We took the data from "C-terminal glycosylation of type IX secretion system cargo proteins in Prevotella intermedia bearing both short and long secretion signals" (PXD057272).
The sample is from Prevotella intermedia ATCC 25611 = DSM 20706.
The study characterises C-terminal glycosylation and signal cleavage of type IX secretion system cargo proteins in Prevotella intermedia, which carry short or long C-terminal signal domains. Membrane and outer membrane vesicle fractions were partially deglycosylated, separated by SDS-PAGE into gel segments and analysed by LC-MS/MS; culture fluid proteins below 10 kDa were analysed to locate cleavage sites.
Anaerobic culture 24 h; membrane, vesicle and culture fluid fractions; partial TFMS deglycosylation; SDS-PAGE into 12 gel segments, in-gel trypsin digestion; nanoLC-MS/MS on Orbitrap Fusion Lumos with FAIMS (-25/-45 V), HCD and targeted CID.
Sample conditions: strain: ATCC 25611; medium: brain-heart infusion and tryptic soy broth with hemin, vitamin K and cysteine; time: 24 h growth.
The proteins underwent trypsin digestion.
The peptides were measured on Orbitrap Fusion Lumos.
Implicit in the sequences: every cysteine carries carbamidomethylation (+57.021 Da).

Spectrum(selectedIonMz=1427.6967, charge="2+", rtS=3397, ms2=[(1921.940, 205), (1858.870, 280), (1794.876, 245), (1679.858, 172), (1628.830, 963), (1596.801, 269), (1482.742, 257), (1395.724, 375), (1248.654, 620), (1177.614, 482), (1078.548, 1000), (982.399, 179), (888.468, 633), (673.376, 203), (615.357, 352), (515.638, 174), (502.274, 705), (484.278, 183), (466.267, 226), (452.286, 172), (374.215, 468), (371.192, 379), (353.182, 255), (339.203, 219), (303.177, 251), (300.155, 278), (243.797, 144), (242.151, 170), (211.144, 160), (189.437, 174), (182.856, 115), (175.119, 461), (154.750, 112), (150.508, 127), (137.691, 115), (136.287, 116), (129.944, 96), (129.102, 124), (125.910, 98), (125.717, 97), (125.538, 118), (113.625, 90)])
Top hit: EGLALLNGTQNM[Oxidation]NSFAVW[Trp->Kynurenin]CLLQAQR, strong, 90%
PTMs: oxidation on M12 and oxidation to kynurenine on W18
Mass error: -4.0 ppm
Backbone bonds with an ion: 15 of 24
Order not shown by the fragments: E1-L3, L6-M12, C19-L20
Labelled peaks:
175.12 y1
242.15 LQ internal
300.16 b3
303.18 y2
353.18 b4-H2O
371.19 b4
374.22 y3
466.27 b5-H2O
484.28 b5
502.27 y4
615.36 y5
888.47 y7
1078.55 y8
1177.61 y9
1248.65 y10
1395.72 y11
1482.74 y12
1596.80 y13
1921.94 y16-CH4SO